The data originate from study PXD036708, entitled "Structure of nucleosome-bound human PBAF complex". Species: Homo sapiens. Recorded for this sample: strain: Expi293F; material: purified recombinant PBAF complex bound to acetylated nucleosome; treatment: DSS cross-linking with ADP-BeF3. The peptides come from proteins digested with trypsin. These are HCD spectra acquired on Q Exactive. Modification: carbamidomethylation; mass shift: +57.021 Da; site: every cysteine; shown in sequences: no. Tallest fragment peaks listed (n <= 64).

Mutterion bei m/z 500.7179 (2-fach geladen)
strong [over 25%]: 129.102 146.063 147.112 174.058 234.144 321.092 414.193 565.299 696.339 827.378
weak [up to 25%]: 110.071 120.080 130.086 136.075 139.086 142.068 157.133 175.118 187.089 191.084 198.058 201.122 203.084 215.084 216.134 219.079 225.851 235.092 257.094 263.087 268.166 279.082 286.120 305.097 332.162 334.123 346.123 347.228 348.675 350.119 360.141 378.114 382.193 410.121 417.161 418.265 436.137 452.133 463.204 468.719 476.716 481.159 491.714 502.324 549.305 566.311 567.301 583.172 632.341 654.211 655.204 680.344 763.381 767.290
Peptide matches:
1. (+42.01)-MMMM(+15.99)ALSK	low
2. (+42.01)-MMM(+15.99)MALSK	low
3. (+42.01)-MM(+15.99)MMALSK	very low
Localization is not certain.
Protein match: SWI/SNF-related matrix-associated actin-dependent regulator of chromatin subfamily B member 1 (SMARCB1, Q12824)
Organism: Homo sapiens
Interpreted peaks (best match): 129.10 y1-H2O, 130.09 y1-NH3, 146.06 a1, 147.11 y1, 174.06 b1, 191.08 int M(+15.99)A-CO, 201.12 y4-NH3 2+, 216.13 y2-H2O, 219.08 int M(+15.99)A, 234.14 y2, 235.09 int MM-CO, 263.09 int MM, 279.08 int MM(+15.99), 305.10 b2, 332.16 int M(+15.99)AL, 347.23 y3, 348.68 y6 2+, 350.12 int MM(+15.99)A, 382.19 y7-CH4SO 2+, 410.12 int MMM(+15.99), 414.19 y7 2+, 418.27 y4, 436.14 b3, 463.20 int MM(+15.99)AL, 468.72 precursor-CH4SO 2+, 481.16 int MMM(+15.99)A, 491.71 precursor-H2O 2+, 565.30 y5, 583.17 b4, 632.34 y6-CH4SO, 654.21 b5, 696.34 y6, 763.38 y7-CH4SO, 767.29 b6, 827.38 y7